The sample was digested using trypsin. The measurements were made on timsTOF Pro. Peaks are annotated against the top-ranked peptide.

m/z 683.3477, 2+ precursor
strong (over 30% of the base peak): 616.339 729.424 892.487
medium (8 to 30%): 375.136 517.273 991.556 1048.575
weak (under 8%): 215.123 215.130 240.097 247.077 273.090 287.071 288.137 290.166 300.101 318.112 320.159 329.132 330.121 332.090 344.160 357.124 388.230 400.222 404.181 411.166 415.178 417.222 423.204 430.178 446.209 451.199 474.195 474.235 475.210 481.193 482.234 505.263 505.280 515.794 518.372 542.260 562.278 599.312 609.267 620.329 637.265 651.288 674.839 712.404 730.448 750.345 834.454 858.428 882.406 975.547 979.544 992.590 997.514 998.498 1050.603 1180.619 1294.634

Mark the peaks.
| m/z | ion |
|---|---|
| 388.230 | y3 |
| 517.273 | y4 |
| 616.339 | y5 |
| 729.424 | y6 |
| 892.487 | y7 |
| 991.556 | y8 |
| 1048.575 | y9 |
| 1294.634 | y11 |
| 318.112 | b3 |
| 375.136 | b4 |
| 637.265 | b6 |
| 750.345 | b7 |
| 599.312 | y5-NH3 |
| 712.404 | y6-NH3 |
| 300.101 | b3-H2O |
| 357.124 | b4-H2O |
| 609.267 | a6 |
| 247.077 | int DM |
| 288.137 | int MGV |
| 320.159 | int GVY |
| 451.199 | int MGVY |
| 505.263 | int YLVE |

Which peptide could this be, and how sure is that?
ADMGVYLVEVNR
Posterior probability: 99%

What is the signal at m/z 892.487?
Peak at m/z 892.487, assigned y7: the last 7 residues (YLVEVNR), charge 1+.